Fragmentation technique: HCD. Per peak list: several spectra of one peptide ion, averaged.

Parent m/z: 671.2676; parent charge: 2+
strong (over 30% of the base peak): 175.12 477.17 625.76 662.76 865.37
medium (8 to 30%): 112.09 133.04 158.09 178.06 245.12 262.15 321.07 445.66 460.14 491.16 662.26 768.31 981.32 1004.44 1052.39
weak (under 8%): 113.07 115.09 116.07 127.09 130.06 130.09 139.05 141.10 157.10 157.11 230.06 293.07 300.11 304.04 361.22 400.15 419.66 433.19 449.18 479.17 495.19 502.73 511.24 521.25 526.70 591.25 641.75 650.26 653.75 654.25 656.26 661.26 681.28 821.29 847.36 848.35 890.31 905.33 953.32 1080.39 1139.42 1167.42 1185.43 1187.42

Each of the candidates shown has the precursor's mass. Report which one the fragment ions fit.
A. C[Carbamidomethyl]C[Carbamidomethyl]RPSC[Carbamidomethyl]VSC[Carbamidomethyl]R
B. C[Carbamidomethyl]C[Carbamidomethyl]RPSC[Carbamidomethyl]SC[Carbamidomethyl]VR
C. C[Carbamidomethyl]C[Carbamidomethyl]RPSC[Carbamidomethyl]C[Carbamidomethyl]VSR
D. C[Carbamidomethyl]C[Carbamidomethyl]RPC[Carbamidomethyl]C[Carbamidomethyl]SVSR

Option C. Count the b and y ions that match: 13 for A, 13 for B, 18 for C and 14 for D.

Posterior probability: 99%
Identified fragments: 112.09 [immonium R-NH3], 133.04 [a1], 157.11 [y1-H2O], 158.09 [y1-NH3], 175.12 [y1], 245.12 [y2-NH3], 262.15 [y2], 293.07 [a2], 321.07 [b2], 361.22 [y3], 433.19 [y7++], 449.18 [a3], 460.14 [b3-NH3], 477.17 [b3], 491.16 [b7++], 502.73 [y8-NH3++], 511.24 [y8++], 521.25 [y4], 591.25 [y9++], 661.26 [b5], 662.26 [precursor-H2O++], 662.76 [precursor-NH3++], 681.28 [y5], 768.31 [y6], 821.29 [b6], 847.36 [y7-H2O], 848.35 [y7-NH3], 865.37 [y7], 953.32 [a7], 981.32 [b7], 1004.44 [y8-NH3], 1052.39 [a8], 1080.39 [b8], 1139.42 [a9], 1167.42 [b9]